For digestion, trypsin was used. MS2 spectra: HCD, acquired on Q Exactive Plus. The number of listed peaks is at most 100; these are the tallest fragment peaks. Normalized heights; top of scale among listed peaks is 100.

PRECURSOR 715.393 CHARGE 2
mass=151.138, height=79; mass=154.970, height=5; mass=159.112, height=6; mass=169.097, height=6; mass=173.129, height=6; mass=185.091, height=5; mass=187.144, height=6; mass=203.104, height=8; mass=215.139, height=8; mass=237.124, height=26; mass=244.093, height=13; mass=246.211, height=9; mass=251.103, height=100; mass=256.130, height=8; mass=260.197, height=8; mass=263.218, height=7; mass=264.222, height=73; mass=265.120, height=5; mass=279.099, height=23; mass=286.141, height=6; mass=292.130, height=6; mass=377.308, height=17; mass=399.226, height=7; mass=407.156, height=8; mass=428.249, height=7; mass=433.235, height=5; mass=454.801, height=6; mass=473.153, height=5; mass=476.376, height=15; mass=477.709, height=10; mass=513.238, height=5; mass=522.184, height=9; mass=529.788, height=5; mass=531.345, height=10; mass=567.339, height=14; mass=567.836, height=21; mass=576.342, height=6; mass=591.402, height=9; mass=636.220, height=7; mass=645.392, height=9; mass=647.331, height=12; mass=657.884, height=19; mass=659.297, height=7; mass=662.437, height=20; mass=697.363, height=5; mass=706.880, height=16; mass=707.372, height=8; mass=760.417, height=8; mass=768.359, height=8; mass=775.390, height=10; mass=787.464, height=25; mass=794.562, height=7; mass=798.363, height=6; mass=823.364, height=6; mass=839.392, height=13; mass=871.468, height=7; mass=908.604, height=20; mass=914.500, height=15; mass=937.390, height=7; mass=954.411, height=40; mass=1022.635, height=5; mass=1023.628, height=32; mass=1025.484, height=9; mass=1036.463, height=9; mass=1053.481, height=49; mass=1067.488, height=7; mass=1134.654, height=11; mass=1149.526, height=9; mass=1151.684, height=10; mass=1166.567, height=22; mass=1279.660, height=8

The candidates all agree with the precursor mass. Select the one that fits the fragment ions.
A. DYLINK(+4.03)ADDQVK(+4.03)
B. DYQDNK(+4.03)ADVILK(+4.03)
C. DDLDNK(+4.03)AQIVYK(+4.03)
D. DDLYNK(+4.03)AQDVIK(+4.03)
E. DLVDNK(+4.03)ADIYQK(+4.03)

B fits best. How many b and y ions does each candidate match? 6 for A, 24 for B, 3 for C, 6 for D and 4 for E.

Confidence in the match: almost certain
Identified fragments: 151.138: y1 | 244.093: int QD | 246.211: y2-H2O | 251.103: a2 | 264.222: y2 | 279.099: b2 | 286.141: int ADV | 292.130: int YQ | 377.308: y3 | 399.226: int ADVI | 407.156: b3 | 433.235: int DNK(+4.03)A | 454.801: y8^2+ | 476.376: y4 | 477.709: b8^2+ | 522.184: b4 | 567.339: y10-H2O^2+ | 567.836: y10-NH3^2+ | 576.342: y10^2+ | 591.402: y5 | 636.220: b5 | 657.884: y11^2+ | 662.437: y6 | 706.880: precursor-NH3^2+ | 768.359: b6 | 794.562: y7 | 839.392: b7 | 908.604: y8 | 937.390: b8-NH3 | 954.411: b8 | 1023.628: y9 | 1025.484: a9 | 1036.463: b9-NH3 | 1053.481: b9 | 1134.654: y10-NH3 | 1149.526: b10-NH3 | 1151.684: y10 | 1166.567: b10 | 1279.660: b11